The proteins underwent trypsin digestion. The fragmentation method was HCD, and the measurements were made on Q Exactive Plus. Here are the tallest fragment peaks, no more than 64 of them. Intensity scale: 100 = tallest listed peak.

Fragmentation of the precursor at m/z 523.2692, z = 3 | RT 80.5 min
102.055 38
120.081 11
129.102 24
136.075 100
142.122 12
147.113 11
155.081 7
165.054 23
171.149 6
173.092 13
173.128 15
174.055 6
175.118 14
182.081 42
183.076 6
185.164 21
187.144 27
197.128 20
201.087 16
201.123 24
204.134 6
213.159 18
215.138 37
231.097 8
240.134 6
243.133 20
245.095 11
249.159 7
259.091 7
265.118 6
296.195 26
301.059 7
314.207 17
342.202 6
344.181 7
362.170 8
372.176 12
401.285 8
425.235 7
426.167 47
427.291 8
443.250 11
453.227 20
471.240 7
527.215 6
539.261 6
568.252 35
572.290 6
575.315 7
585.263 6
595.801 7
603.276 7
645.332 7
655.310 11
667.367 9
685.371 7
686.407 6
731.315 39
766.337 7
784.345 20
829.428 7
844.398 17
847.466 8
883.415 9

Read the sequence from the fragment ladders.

The 3+ precursor at m/z 523.2692 corresponds to a neutral mass of 1566.786 Da.

The y series is read from the C-terminus and starts from water plus a proton (19.018):
y1 182.081: +163.063 = Y
y3 426.167: +244.086 = a gap that could be D + E, or M(+15.99) + P
y4 527.215: +101.048 = T
y5 655.310: +128.095 = K
y6 784.345: +129.035 = E
y7 883.415: +99.070 = V
Subtract the last y ion from the whole peptide (MH+): 684.38 = a gap (residues unknown)

The b series is read from the N-terminus and starts from a proton (1.007):
b2 215.138: +214.131 = a gap that could be L/I + T
b3 314.207: +99.069 = V
b4 427.291: +113.084 = L/I
b6 685.371: +258.080 = tentatively E + E

These steps get as far as {214.131}VL{258.080}VEKT{244.086}Y, leaving the gaps open. L is written for L/I.

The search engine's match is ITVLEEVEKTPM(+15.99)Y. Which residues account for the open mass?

IT accounts for the 214.131 gap (calc. 214.132).
EE accounts for the 258.080 gap (calc. 258.085).
PM(+15.99) accounts for the 244.086 gap (calc. 244.088).
The whole peptide comes to 1566.785 Da, against 1566.786 measured.

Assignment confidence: 0.99
Ions assigned: {"immonium Y": 136.08, "y3": 426.17, "y1": 182.08, "immonium E": 102.06, "b2": 215.14, "a2": 187.14, "b3-18": 296.20, "int(TV)": 201.12, "int(VL-28)": 185.16, "y6": 784.35, "int(LE)": 243.13, "b2-18": 197.13, "int(VL)": 213.16, "b3": 314.21, "int(TV-28)": 173.13, "int(LEE)": 372.18, "y5": 655.31, "int(PM(+15.99))": 245.10, "int(TVLE)": 443.25, "b6-18": 667.37, "y7": 883.42, "y3-64": 362.17, "int(EE-28)": 231.10, "b4": 427.29, "int(EE)": 259.09, "y6-18": 766.34, "int(VLEE)": 471.24, "b6": 685.37, "y4": 527.22, "y2-64": 265.12, "int(VLE)": 342.20}